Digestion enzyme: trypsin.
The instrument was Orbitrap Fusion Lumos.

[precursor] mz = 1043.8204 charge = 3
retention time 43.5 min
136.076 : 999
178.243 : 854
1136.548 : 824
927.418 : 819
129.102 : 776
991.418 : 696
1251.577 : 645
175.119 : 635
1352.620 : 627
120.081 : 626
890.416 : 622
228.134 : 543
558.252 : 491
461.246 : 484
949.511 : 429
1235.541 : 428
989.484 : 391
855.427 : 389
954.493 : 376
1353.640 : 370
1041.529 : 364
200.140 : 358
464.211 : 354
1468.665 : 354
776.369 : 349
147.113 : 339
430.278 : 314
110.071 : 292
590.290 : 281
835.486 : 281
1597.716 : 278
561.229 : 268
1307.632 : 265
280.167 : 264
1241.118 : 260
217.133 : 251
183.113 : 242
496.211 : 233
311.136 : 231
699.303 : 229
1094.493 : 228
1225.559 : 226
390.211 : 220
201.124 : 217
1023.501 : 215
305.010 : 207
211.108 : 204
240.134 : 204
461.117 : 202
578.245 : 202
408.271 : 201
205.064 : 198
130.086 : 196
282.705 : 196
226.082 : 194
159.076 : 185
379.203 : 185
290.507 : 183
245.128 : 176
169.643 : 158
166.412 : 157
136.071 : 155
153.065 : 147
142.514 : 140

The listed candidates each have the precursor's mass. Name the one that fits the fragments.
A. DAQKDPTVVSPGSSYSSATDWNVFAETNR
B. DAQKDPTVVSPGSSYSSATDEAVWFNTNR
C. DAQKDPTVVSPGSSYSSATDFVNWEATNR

Candidate C. Ion matches (b and y): 11 for A, 10 for B and 15 for C.

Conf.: 99%
Interpreted peaks: 120.081: imm(F), 136.076: imm(Y), 159.076: a2, 175.119: y1, 183.113: internal TV-H2O, 201.124: internal TV, 390.211: y3, 461.246: y4, 558.252: b5, 590.290: y5, 776.369: y6, 855.427: b8, 890.416: y7, 954.493: b9, 989.484: y8, 1023.501: b10-H2O, 1041.529: b10, 1136.548: y9, 1251.577: y10, 1352.620: y11, 1597.716: y14